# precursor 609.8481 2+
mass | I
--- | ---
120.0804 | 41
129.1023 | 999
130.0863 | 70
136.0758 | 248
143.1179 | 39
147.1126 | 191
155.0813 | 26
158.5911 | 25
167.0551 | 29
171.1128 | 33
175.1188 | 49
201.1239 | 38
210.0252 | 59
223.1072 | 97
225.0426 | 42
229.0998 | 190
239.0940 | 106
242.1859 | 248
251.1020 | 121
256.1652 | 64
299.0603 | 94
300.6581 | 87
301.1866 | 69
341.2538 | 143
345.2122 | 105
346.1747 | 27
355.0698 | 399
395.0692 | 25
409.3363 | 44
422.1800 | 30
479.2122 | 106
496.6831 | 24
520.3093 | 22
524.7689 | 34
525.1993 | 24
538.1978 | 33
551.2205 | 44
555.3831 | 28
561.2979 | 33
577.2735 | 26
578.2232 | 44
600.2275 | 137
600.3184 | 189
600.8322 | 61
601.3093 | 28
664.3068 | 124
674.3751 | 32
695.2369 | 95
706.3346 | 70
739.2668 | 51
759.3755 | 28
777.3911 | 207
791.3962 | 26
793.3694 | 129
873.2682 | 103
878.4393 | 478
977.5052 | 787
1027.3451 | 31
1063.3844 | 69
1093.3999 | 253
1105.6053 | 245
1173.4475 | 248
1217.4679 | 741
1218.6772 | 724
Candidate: LKVTLLEC[Carbamidomethyl]SR [99%]
Elemental formula: C52H95N15O16S; Error: +1.2 ppm; Cleavages seen: 8 of 9; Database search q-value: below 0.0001; Species: Homo sapiens; Measured neutral mass: 1217.682 Da
Assigned peaks: 977.51 y8, 1218.68 parent, 878.44 y7, 242.19 b2, 1105.61 y9, 777.39 y6, 341.25 b3, 664.31 y5, 175.12 y1, 551.22 y4, 422.18 y3, 555.38 b5, 759.38 y6-H2O

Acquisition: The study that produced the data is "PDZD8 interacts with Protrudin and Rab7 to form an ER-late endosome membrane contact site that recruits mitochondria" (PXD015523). Organism(s): Homo sapiens. Experimental condition: strain: HCT116; material: cells; treatment: DSP crosslinking; extract: immunoprecipitation, on-bead tryptic digest. Proteins were digested with trypsin. What were the spectra measured on? Q Exactive Plus. The peak lists were processed by MaxQuant, which moves fragments of known charge to their 1+ m/z.